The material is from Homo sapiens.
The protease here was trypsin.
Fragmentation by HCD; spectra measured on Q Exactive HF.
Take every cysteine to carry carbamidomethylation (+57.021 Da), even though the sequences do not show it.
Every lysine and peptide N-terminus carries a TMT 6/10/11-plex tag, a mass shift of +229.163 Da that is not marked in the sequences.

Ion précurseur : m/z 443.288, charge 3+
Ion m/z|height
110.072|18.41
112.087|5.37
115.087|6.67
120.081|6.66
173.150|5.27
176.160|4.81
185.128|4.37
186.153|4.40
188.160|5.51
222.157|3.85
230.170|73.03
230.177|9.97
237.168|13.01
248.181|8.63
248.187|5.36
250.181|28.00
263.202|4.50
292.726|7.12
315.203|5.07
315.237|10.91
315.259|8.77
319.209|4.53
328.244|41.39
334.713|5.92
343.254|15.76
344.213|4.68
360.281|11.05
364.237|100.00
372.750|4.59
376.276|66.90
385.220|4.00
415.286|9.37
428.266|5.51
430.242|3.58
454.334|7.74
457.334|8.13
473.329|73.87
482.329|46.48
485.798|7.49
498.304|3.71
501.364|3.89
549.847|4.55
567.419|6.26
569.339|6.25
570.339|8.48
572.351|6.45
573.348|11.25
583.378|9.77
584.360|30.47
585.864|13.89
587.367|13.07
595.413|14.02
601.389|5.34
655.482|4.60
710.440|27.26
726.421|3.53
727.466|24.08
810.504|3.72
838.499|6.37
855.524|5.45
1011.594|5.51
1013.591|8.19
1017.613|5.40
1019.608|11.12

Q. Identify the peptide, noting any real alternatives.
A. {"LRLDQPK": "firm"}

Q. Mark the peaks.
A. b4++ (364.24), y2 (473.33), cleaved tag (230.17), y1 (376.28), b2-NH3 (482.33), y3-NH3 (584.36), b2++ (250.18), b4-NH3 (710.44), b4 (727.47), b1 (343.25), b3-NH3 (595.41), y2++ (237.17), y3-H2O (583.38), a1 (315.26), b5-NH3 (838.50), b5++ (428.27), b5 (855.52), imm. R-NH3 (112.09), y3 (601.39), internal RLD (385.22)

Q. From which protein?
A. Putative RNA-binding protein 15B (RBM15B, Q8NDT2), residues 769 to 775 (shared; other genes: 1).

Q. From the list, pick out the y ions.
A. y1, y2 and y3.